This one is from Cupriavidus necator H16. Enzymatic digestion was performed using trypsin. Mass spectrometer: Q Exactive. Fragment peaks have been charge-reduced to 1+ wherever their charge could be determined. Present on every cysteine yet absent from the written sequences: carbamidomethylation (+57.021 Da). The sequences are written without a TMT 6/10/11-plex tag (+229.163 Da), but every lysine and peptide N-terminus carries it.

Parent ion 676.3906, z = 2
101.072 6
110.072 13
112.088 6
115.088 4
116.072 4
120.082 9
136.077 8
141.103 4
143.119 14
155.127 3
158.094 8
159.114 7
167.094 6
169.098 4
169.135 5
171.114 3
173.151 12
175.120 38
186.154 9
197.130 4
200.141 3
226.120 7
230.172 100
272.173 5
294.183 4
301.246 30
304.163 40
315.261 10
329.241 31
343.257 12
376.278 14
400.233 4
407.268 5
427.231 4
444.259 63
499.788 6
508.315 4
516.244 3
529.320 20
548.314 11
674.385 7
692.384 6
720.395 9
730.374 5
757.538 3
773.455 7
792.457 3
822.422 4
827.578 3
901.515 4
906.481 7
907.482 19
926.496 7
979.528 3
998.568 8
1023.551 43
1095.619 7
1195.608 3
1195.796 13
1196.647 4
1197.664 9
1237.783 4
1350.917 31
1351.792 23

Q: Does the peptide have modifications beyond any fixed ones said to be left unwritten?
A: No modification to report.

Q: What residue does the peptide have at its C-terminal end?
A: R, that is, arginine.

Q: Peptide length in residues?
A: Its length is 10 residues.

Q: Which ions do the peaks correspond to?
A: 175.120 (y1), 304.163 (y2), 516.244 (y4), 730.374 (y6), 926.496 (y8), 1023.551 (y9), 329.241 (b1), 158.094 (y1-NH3), 301.246 (a1), 1351.792 (p), 294.183 (internal PPV), 407.268 (internal PPVL), 508.315 (internal PPVLT), 112.088 (imm R-NH3), 230.172 (tag ion)

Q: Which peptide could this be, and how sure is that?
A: VPPVLTPDER
Posterior probability: 0.99

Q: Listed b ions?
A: b1.

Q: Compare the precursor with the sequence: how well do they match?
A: The m/z should be 676.3928 in theory, so the error is -3.2 ppm.

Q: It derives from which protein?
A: Quinolinate synthase (nadA, Q0K7A8), residues 35 to 44.

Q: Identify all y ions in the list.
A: y1, y2, y4, y6, y8 and y9.